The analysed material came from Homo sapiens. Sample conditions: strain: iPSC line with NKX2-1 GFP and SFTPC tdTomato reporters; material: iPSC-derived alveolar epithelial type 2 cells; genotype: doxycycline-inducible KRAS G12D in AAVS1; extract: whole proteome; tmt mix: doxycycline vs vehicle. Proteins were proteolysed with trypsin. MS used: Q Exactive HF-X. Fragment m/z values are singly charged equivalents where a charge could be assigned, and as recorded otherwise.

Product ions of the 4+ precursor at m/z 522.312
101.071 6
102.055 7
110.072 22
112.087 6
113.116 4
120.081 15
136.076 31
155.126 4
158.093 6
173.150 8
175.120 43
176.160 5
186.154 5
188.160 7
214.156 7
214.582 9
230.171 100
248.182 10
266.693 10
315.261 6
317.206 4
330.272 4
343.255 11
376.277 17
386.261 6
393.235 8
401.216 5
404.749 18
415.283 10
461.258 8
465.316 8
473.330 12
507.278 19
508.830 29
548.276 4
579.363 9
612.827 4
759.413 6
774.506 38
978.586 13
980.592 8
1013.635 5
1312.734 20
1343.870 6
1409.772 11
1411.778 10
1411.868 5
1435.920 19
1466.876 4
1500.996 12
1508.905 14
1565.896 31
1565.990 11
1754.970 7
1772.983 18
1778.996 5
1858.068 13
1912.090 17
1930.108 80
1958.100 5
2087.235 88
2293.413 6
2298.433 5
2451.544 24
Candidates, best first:
  [TMT6plex]-YNLYGK[TMT6plex]DIK[TMT6plex]ER, confident, 99%
Chemical formula: C87[13C]12H159N20[15N]3O25
Theoretical neutral mass: 2085.2191 Da
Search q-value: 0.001
Order not shown by the fragments: Y4-D7, I8-E10
Interpreted peaks:
y(1): 175.120
y(4): 774.506
y(8): 1466.876
b(1): 393.235
b(2): 507.278
b(7): 1312.734
y(1)-17: 158.093
immonium E: 102.055
immonium R-17: 112.087
immonium Y: 136.076
whole tag: 230.171